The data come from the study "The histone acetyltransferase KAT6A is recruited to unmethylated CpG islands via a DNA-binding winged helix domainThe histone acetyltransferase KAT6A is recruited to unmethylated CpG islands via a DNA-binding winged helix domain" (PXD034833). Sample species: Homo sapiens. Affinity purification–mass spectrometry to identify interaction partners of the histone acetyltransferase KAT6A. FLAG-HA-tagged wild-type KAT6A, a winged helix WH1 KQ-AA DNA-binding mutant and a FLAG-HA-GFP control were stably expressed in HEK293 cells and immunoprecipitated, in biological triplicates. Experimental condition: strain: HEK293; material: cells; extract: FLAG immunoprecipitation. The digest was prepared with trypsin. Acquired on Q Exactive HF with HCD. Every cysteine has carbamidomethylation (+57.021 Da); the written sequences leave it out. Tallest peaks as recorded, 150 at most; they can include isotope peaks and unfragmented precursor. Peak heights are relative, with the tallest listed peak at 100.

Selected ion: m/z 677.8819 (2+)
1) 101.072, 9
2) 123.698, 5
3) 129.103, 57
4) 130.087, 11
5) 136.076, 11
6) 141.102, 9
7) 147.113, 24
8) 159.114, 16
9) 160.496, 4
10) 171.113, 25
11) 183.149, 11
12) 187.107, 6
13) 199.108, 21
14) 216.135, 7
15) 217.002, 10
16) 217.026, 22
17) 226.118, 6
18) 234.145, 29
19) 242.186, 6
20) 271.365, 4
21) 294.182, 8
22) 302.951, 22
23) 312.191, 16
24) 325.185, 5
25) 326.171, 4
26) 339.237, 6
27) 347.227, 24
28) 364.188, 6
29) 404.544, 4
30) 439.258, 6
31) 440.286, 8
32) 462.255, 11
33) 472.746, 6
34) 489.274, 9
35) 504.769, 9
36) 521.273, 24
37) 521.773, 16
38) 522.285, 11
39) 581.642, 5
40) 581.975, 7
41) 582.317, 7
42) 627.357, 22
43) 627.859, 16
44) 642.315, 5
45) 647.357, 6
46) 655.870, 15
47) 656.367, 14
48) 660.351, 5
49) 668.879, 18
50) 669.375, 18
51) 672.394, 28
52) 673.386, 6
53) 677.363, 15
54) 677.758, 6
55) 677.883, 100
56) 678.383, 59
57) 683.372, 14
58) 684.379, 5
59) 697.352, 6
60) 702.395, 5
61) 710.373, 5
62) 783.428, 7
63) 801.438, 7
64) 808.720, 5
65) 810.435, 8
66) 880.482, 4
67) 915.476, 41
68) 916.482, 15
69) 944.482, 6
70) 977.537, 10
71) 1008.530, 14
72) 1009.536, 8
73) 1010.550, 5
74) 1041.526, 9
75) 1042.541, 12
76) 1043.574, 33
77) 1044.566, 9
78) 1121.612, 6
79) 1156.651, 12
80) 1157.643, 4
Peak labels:
* 147.113 = y1
* 234.145 = y2
* 347.227 = y3
* 462.255 = y4
* 672.394 = y6
* 801.438 = y7
* 915.476 = y8
* 1043.574 = y9
* 522.285 = y9^2
* 1156.651 = y10
* 627.357 = y11^2
* 199.108 = b2
* 312.191 = b3
* 440.286 = b4
* 683.372 = b6
* 1008.530 = b9
* 504.769 = b9^2
* 1121.612 = b10
* 129.103 = y1-H2O
* 130.087 = y1-NH3
* 216.135 = y2-H2O
* 783.428 = y7-H2O
* 294.182 = b3-H2O
* 171.113 = a2
* 668.879 = precursor-H2O^2
* 669.375 = precursor-NH3^2
* 677.883 = precursor^2
* 242.186 = internal IK
* 326.171 = internal PID
* 339.237 = internal PIK
* 439.258 = internal PIDL
* 627.859 = y11^2 M+1
* 678.383 = precursor^2 M+1
* 684.379 = b6 M+1
* 916.482 = y8 M+1
* 1009.536 = b9 M+1
Top candidate: TPIKNEPIDLSK
Probability correct: 99%
Monoisotopic mass: 1353.7504 Da
Error: -0.8 ppm
Share of listed intensity explained: 65%
Cleavages seen: 10 of 11
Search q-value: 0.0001
Source protein: Transcription factor E2F7 (E2F7, Q96AV8)
Protein positions: 45-56
Observed mass: 1353.749 Da